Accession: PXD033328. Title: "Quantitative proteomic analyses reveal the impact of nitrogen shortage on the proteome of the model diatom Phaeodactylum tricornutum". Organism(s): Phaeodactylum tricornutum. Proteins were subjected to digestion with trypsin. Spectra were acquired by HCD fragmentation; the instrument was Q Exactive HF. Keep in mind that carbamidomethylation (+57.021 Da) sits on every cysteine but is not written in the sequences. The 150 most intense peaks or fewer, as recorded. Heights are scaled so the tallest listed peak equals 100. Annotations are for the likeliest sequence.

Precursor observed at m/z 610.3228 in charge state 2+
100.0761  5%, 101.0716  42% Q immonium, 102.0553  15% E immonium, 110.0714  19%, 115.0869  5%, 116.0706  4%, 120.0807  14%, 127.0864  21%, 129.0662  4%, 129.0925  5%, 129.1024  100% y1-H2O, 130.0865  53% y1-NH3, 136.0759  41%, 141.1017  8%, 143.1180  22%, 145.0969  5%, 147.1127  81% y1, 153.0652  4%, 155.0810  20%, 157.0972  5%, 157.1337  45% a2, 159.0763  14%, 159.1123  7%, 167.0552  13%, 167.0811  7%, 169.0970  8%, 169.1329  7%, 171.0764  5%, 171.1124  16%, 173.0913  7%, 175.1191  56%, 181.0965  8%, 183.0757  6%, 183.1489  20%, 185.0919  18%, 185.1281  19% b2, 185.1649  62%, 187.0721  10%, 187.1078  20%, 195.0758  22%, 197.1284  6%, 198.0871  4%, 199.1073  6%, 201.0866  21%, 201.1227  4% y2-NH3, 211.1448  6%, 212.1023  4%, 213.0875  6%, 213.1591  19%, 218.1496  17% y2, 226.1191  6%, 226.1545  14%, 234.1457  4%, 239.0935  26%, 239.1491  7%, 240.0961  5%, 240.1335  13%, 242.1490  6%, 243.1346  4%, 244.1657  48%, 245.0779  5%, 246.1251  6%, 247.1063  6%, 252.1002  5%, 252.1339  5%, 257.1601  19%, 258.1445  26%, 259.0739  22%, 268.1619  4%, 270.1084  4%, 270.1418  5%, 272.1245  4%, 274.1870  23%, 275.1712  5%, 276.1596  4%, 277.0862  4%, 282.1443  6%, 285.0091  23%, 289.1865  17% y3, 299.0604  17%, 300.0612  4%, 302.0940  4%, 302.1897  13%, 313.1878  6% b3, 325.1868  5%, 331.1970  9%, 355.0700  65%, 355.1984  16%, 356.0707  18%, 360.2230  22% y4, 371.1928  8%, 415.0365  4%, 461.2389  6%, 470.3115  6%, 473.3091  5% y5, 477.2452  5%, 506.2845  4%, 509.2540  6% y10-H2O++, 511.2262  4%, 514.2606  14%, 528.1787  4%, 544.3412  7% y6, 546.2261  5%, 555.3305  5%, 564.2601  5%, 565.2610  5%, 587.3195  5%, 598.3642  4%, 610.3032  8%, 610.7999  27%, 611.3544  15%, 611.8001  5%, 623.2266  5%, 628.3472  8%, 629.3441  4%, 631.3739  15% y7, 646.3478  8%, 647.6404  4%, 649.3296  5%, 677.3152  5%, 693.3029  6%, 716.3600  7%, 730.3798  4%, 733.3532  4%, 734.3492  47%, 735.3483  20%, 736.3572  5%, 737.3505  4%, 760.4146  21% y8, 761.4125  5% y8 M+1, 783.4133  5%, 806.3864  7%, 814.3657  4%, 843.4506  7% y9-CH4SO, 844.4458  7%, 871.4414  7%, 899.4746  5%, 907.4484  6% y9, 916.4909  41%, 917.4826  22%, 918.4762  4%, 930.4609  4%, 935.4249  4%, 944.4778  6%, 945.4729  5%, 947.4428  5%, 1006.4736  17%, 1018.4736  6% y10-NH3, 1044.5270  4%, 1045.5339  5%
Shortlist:
* ALQM[+15.9949]ESALAAAK (prob. 99%)
Chemical formula: C51H90N14O18S | Precursor error: +2.6 ppm | Bond coverage: 10 of 11 | Observed mass: 1218.631 Da